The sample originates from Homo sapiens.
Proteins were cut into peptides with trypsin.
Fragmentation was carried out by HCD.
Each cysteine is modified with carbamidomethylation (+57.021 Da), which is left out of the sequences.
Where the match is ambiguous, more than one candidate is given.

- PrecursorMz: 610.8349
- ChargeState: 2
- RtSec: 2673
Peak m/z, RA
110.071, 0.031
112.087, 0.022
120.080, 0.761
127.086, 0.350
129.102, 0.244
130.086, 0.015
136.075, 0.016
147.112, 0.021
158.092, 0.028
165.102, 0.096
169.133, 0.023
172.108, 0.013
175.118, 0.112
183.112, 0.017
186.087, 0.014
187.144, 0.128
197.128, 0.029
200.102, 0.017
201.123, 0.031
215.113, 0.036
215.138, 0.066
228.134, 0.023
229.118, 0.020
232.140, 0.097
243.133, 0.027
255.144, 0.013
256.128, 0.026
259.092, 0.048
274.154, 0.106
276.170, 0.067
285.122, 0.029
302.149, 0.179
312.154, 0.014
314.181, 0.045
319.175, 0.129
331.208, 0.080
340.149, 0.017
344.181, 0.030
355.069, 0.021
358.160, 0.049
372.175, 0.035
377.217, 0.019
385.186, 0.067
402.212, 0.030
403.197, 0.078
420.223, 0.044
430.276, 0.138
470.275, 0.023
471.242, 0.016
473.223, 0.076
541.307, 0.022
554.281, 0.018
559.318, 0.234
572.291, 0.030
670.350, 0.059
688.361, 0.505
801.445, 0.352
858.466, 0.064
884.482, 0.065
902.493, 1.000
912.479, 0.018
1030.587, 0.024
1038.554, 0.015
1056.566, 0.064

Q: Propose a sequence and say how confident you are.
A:
- [+43.0058]-FKTIEEVVGR (0.98)

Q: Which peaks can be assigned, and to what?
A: 902.493 [y_8], 120.080 [F immonium], 688.361 [y_6], 801.445 [y_7], 559.318 [y_5], 302.149 [b_2-NH3], 430.276 [y_4], 319.175 [b_2], 187.144 [internal TI-CO], 175.118 [y_1], 232.140 [y_2], 331.208 [y_3], 403.197 [b_3-NH3], 473.223 [internal TIEE], 215.138 [internal TI], 884.482 [y_8-H2O], 670.350 [y_6-H2O], 358.160 [internal EEV], 259.092 [internal EE], 314.181 [y_3-NH3], 420.223 [b_3], 215.113 [y_2-NH3], 372.175 [internal IEE], 201.123 [internal EV-CO], 344.181 [internal TIE], 402.212 [b_3-H2O], 197.128 [internal TI-H2O], 158.092 [y_1-NH3], 243.133 [internal IE], 1030.587 [y_9], 112.087 [R-NH3 immonium], 541.307 [y_5-H2O], 229.118 [internal EV], 340.149 [internal EEV-H2O], 471.242 [internal IEEV]

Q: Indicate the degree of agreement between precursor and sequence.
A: Compared with the calculated m/z (610.8353), the error amounts to -0.7 ppm.